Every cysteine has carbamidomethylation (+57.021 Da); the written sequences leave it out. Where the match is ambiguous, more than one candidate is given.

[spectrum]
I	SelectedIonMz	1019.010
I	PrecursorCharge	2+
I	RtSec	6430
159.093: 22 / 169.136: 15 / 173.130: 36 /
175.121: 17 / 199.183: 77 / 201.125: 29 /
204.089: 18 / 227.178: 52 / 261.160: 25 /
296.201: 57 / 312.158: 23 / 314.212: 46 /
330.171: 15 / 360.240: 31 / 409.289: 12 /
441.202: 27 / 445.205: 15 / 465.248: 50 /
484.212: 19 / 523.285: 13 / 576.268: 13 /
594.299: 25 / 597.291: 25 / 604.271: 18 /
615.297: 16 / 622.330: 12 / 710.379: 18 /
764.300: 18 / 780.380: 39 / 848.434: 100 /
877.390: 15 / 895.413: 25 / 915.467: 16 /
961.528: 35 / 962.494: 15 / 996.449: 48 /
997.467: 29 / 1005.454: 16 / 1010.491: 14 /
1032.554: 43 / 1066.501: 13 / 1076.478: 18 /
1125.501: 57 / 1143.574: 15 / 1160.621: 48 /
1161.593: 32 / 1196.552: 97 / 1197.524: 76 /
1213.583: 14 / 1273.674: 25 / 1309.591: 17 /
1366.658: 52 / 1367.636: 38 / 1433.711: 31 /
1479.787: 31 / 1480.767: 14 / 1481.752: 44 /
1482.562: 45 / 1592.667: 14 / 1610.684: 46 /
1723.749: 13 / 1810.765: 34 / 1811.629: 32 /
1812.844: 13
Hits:
* PVDEYCIQALPEFDGKR (confidence 0.99)
Mods: only the fixed ones | Theoretical neutral mass: 2035.9673 Da | Share of listed intensity explained: 27% | Cleavages seen: 11 of 16 | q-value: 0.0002 | Protein's organism: Homo sapiens | Neutral mass: 2036.005 Da | Termini: one end was not made by the enzyme | Stretches of unproven order: P1-D3, P11-E12, F13-D14, G15-K16
Matched peaks: 175.121: y1, 360.240: y3, 622.330: y5, 848.434: y7, 961.528: y8, 1032.554: y9, 1160.621: y10, 1273.674: y11, 1433.711: y12, 312.158: b3, 441.202: b4, 604.271: b5, 764.300: b6, 877.390: b7, 1005.454: b8, 1076.478: b9, 1143.574: y10-NH3, 169.136: a2, 576.268: a5, 1010.491: parent-NH3 2+

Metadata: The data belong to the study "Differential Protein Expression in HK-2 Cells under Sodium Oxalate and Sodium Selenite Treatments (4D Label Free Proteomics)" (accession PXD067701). The sample under study is from Homo sapiens. Sample details: strain: HK-2; material: cells. Protein cleavage by trypsin. Instrument used: Q Exactive. Fragmentation used: HCD.